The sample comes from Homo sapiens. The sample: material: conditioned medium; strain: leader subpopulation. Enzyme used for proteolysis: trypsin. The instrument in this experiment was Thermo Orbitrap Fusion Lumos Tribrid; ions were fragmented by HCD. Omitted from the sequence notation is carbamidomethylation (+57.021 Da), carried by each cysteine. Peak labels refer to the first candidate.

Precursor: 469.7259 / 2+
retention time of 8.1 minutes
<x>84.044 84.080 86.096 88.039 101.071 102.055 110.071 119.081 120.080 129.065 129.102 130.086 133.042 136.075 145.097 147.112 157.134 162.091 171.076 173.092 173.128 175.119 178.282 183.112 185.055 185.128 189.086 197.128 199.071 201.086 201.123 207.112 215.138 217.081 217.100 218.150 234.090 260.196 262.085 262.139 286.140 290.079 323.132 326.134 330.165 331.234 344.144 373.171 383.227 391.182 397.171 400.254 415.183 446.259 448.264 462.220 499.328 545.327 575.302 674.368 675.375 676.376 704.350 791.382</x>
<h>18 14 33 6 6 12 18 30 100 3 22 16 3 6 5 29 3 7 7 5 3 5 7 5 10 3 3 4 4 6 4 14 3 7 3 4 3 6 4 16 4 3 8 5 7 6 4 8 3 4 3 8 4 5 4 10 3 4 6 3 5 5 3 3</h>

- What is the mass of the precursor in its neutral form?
  Taking the proton mass 1.00728 off the m/z and then multiplying by 2 gives 937.437 Da.

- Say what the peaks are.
  y1 147.112, y2 262.139, y3 391.182, y4 462.220, y5 575.302, y6 704.350, y7 791.382, y1-H2O 129.102, y1-NH3 130.086, y3-H2O 373.171, b2-H2O 217.100, a2 207.112, LA-CO internal 157.134, AE-CO internal 173.092, LA internal 185.128, SE-CO internal 189.086, SE-H2O internal 199.071, AE internal 201.086, SE internal 217.081, SEL internal 330.165, imm(E-H2O) 84.044, imm(K-NH3) 84.080, imm(L/I) 86.096, imm(D) 88.039, imm(E) 102.055, imm(F) 120.080

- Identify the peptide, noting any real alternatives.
  FSELAEDK, 99%

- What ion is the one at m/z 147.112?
  m/z: 147.112 | Ion: y1 | Description: the last residue (K), charge 1+

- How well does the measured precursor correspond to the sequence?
  The calculated value is m/z 469.7269, and the resulting error is -2.2 ppm.